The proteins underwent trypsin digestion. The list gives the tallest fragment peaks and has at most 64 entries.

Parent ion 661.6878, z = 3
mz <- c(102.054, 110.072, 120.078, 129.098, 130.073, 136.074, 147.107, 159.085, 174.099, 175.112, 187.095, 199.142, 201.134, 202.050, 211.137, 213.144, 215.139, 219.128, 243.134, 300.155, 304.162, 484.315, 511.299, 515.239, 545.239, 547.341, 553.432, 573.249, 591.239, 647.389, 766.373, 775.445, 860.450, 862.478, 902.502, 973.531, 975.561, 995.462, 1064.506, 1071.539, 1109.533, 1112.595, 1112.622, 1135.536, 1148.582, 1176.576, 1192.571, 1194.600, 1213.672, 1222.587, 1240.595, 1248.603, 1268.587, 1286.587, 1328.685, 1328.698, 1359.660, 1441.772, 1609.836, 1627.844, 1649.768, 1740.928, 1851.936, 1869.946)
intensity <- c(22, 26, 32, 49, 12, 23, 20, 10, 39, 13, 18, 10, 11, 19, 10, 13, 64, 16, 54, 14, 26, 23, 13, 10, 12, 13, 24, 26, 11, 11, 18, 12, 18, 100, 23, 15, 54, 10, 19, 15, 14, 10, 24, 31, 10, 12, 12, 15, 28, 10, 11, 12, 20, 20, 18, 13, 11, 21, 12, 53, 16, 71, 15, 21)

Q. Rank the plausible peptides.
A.
1. IELGEIDTHISQYPLVR (99%)

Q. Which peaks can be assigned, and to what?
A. 862.48 [y7], 1740.93 [y15], 215.14 [a2], 243.13 [b2], 975.56 [y8], 1627.84 [y14], 1213.67 [y10], 110.07 [imm. H], 1112.62 [y9], 136.07 [imm. Y], 102.05 [imm. E], 1441.77 [y12], 300.16 [internal ELG], 1328.70 [y11], 1609.84 [y14-H2O], 775.45 [y6], 647.39 [y5]

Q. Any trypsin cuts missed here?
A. None.

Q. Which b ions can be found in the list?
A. b2.

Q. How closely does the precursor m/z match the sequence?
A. The calculated m/z equals 661.6897; accordingly, the error equals -2.9 ppm.